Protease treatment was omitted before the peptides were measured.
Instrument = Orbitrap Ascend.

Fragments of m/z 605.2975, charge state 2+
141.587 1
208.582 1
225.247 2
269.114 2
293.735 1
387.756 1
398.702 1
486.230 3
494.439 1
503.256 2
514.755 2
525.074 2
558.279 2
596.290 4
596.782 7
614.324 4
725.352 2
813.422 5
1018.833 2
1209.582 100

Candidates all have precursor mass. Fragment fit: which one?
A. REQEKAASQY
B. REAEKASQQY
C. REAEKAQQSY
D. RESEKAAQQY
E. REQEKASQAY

Chosen: C (REAEKAQQSY). For the b and y ions, the match counts are 3 for A, 3 for B, 5 for C, 1 for D and 2 for E.

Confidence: near certain
Peak labels:
269.114	y2
486.230	b4
614.324	b5
813.422	b7
514.755	b9^2
398.702	b7-NH3^2
596.290	prec-H2O^2
596.782	prec-NH3^2
1209.582	prec